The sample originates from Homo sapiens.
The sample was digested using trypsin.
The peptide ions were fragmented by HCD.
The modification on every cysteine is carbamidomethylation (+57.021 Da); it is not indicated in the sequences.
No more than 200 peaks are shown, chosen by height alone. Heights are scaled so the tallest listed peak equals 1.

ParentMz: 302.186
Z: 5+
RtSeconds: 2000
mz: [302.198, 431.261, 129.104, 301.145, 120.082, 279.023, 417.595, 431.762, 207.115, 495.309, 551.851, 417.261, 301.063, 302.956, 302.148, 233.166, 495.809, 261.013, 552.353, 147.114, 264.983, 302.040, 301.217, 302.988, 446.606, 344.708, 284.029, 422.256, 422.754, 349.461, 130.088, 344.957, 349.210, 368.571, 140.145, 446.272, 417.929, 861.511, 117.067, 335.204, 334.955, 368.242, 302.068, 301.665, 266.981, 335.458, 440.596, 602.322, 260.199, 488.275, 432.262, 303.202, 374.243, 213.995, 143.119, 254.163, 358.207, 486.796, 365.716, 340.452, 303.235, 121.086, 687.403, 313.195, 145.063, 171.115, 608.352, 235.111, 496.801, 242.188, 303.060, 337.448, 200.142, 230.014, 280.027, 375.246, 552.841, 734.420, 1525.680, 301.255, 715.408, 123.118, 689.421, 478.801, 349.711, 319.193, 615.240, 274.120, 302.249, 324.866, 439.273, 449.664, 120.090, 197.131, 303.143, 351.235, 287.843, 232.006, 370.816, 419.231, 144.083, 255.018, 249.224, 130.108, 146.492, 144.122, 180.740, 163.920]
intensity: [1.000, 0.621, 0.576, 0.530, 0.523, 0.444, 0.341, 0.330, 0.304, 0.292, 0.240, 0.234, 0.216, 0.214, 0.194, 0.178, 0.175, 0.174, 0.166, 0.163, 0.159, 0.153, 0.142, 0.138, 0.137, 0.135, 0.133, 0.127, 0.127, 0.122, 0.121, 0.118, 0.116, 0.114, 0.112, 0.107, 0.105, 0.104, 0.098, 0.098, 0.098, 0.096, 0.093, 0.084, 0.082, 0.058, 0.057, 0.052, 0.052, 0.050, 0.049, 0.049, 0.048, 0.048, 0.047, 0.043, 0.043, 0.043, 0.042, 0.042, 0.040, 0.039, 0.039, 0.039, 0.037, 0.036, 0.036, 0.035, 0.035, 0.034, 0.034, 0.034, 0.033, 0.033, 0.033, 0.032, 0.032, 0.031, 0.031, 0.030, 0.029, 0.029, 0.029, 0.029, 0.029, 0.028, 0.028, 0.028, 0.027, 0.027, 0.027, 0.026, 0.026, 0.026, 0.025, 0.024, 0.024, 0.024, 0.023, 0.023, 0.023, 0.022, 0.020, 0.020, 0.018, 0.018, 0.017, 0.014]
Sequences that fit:
- IGSFLKPRPHNIK (confidence 99%)
Theoretical neutral mass: 1505.8831 Da
Precursor neutral mass: 1505.894 Da
Peak labels:
* 120.082 = F immonium
* 121.086 = F immonium iso1
* 129.104 = y1-H2O
* 130.088 = y1-NH3
* 130.108 = y1-H2O iso1
* 143.119 = a2
* 147.114 = y1
* 171.115 = b2
* 242.188 = y2-H2O
* 260.199 = y2
* 287.843 = y7^3+
* 374.243 = y3
* 417.261 = y10^3+
* 417.595 = y10^3+ iso1
* 417.929 = y10^3+ iso2
* 431.261 = y7^2+
* 431.762 = y7^2+ iso1
* 432.262 = y7^2+ iso2
* 446.272 = y11^3+
* 446.606 = y11^3+ iso1
* 486.796 = y8-NH3^2+
* 488.275 = int PRPH
* 495.309 = y8^2+
* 495.809 = y8^2+ iso1
* 551.851 = y9^2+
* 552.353 = y9^2+ iso1
* 602.322 = int PRPHN
* 608.352 = y5
* 715.408 = int PRPHNI
* 861.511 = y7